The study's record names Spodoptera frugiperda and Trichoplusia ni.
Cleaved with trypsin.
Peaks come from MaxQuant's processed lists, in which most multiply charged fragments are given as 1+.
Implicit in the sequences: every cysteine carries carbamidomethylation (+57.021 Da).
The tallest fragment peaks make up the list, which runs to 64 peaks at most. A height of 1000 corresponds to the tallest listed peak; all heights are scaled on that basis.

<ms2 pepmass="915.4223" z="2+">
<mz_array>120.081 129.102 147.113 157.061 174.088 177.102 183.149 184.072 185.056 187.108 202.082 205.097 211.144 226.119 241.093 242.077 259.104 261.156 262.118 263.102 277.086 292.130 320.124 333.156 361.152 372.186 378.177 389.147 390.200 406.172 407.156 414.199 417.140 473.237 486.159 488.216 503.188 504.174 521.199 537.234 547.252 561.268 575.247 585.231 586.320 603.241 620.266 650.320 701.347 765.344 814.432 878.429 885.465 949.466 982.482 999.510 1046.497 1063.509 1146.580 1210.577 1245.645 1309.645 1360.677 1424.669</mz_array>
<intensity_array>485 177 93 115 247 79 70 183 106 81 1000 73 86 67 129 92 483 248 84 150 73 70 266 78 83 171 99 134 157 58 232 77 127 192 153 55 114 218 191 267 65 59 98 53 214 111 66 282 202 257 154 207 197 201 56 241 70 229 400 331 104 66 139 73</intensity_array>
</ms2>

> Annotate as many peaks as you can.
147.113,y1
261.156,y2
390.200,y3
537.234,y4
650.320,y5
765.344,y6
878.429,y7
949.466,y8
1063.509,y9
1210.577,y10
1309.645,y11
1424.669,y12
202.082,b2
259.104,b3
406.172,b4
521.199,b5
620.266,b6
129.102,y1-18
372.186,y3-18
473.237,y4-64
586.320,y5-64
701.347,y6-64
814.432,y7-64
885.465,y8-64
999.510,y9-64
1146.580,y10-64
1245.645,y11-64
1360.677,y12-64
184.072,b2-18
185.056,b2-17
241.093,b3-18
242.077,b3-17
389.147,b4-17
503.188,b5-18
504.174,b5-17
603.241,b6-17
174.088,a2
378.177,a4
177.102,internal-GF-28
205.097,internal-GF
262.118,internal-FN
263.102,internal-FD
277.086,internal-M[Oxidation]E
292.130,internal-SGF
320.124,internal-GFD
333.156,internal-FNA
407.156,internal-SGFD
414.199,internal-NALD
120.081,immonium F

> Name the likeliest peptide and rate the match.
NSGFDVFNALDLM[Oxidation]ENK, probability 99%

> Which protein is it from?
Glycylpeptide N-tetradecanoyltransferase (LOC118279516, A0A2H1WVX7, Spodoptera frugiperda), residues 419 to 434.

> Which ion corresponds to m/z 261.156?
You are looking at y2 at m/z 261.156, which corresponds to the last 2 residues (NK), charge 1+.

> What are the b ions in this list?
b2, b3, b4, b5 and b6.